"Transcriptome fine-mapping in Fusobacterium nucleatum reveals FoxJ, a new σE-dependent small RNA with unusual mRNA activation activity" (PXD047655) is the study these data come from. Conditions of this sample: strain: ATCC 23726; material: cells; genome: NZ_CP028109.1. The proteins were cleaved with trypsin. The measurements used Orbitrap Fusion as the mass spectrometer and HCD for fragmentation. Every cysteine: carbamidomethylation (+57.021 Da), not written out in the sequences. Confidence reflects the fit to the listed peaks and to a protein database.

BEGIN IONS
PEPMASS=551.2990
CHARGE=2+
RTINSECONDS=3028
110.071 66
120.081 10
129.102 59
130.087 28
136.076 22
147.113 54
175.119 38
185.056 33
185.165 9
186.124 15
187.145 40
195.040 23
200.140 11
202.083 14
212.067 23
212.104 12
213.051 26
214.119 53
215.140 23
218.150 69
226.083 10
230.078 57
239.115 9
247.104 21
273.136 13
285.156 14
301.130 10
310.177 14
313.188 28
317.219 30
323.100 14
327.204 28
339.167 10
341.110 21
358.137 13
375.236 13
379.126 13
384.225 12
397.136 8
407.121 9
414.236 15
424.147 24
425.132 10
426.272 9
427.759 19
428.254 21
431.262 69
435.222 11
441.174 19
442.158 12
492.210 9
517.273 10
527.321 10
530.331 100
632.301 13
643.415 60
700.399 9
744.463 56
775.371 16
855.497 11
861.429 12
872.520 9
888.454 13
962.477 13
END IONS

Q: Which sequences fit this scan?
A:
#1 DNQTIVNVAK (99%)

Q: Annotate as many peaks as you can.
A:
129.102  y1-H2O
130.087  y1-NH3
147.113  y1
186.124  VN-CO internal
187.145  TI-CO internal
200.140  y2-H2O
202.083  a2
212.067  b2-H2O
213.051  b2-NH3
214.119  VN internal
215.140  TI internal
218.150  y2
230.078  b2
285.156  NVA internal
313.188  VNV internal
317.219  y3
327.204  IVN internal
341.110  b3-NH3
358.137  b3
384.225  VNVA internal
414.236  y4-NH3
426.272  IVNV internal
427.759  y8-H2O 2+
428.254  y8-NH3 2+
431.262  y4
441.174  b4-H2O
442.158  b4-NH3
530.331  y5
643.415  y6
744.463  y7
855.497  y8-NH3
872.520  y8

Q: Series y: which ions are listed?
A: y1, y2, y3, y4, y5, y6, y7 and y8.